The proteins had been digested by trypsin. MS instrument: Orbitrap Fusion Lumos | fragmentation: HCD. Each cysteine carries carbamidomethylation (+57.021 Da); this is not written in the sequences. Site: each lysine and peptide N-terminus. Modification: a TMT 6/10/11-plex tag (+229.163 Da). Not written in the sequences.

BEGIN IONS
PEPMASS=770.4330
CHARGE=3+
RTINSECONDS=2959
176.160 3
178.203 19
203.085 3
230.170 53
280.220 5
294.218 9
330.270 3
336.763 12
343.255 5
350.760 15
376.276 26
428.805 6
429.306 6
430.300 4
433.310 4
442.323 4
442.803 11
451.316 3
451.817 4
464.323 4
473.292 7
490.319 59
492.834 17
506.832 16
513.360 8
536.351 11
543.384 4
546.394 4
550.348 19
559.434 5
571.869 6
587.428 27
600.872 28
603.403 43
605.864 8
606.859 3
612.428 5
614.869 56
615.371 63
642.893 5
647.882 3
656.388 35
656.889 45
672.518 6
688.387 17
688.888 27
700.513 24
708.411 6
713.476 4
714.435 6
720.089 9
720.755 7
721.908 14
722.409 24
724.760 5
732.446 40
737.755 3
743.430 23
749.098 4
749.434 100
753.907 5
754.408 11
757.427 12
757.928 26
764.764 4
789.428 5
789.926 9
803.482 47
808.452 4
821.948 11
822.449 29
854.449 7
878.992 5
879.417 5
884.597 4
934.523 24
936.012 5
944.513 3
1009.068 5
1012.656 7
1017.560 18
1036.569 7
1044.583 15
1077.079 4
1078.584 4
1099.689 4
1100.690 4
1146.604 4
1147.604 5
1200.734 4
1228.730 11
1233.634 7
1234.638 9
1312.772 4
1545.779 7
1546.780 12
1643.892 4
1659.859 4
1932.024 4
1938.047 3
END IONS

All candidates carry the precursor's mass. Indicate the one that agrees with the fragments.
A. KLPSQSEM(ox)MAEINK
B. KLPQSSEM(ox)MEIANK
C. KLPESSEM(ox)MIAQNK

Answer: A (KLPSQSEM(ox)MAEINK). b and y ions matched in the spectrum: 21 for A, 16 for B and 10 for C.

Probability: 99%
Annotated peaks: b7^2 13C 615.371, y2 490.319, b7^2 614.869, whole tag 230.170, y5 803.482, y3 603.403, y4 732.446, b1 587.428, b8^2 13C 688.888, y1 376.276, y6 934.523, b2 700.513, b6^2 550.348, y7-64 1017.560, b8^2 688.387, b5^2 506.832, b2^2 350.760, y12-64 13C 1546.780, b7 1228.730, b4^2 442.803, y9-64 13C 1234.638, b1^2 294.218, b7-18^2 605.864, y12-64 1545.779, y9-64 1233.634, b5 1012.656, y2-17 473.292, a2 672.518, y4-18 714.435, a1 559.434, b9^2 753.907, y8-64 13C 1147.604, b10^2 789.428, p-64^3 749.098, y8-64 1146.604, b6 13C 1100.690, b6 1099.689, b4 884.597, p-17^3 764.764, a7 1200.734